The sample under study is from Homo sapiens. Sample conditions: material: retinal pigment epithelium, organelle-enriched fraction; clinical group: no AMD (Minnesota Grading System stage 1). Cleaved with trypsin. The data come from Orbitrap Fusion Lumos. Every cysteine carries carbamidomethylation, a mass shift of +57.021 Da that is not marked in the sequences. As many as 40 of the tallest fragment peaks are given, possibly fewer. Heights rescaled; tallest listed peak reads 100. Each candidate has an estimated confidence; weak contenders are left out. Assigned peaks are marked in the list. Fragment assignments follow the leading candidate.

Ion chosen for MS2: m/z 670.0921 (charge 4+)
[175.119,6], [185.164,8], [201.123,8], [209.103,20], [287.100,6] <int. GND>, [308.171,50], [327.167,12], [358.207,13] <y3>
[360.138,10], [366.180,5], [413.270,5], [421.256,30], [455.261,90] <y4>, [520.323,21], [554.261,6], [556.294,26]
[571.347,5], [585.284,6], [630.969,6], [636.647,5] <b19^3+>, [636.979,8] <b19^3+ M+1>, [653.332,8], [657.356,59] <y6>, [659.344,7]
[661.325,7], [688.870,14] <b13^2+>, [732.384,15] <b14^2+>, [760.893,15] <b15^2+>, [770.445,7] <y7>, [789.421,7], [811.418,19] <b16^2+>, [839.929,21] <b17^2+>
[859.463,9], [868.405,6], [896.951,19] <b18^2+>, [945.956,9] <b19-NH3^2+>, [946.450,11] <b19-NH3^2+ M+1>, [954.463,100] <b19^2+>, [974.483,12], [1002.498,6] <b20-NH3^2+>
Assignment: DGIARPEEGRPVVSGTGNDITTPPNK, 0.90
PTMs: none; Molecular formula: C112H185N35O41; Matched intensity: 60%; Bond coverage: 10 of 25; From protein: Isoform 3 of Microtubule-associated protein 4 (MAP4, P27816-3); Protein positions: 489-514; Precursor neutral mass: 2676.339 Da